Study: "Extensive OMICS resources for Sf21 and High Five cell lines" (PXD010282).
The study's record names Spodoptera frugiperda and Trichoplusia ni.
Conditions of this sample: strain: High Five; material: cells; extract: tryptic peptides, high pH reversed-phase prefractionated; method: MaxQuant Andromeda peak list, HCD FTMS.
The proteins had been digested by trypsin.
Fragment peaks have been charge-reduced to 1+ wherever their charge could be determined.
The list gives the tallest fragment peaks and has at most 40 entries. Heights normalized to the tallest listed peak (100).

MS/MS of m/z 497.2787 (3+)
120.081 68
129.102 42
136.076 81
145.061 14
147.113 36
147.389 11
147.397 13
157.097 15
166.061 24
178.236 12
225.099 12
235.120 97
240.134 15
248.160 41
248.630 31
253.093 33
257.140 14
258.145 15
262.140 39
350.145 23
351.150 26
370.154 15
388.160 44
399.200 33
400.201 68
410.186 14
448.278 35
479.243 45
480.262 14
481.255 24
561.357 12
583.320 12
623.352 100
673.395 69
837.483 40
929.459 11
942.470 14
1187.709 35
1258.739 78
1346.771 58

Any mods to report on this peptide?
The answer is no.

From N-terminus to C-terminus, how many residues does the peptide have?
The peptide has 14 residues.

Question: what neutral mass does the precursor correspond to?
1488.814 Da, found by subtracting 1.00728 from the m/z and multiplying the difference by 3.

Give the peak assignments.
y1+ +K (147.113), y2+ +T (248.160), y4+ +SL (448.278), y5+ +I (561.357), y10+ (1187.709), y11+ +A (1258.739), y12++ +S (673.395), b2+ +GS (145.061), b9+ (929.459), y1-H2O+ (129.102)

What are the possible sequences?
  GSSALREDIISLTK 99%

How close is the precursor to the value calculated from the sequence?
The calculated m/z is 497.2789, so the error is -0.3 ppm.

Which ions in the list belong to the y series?
y1, y2, y4, y5, y10, y11 and y12.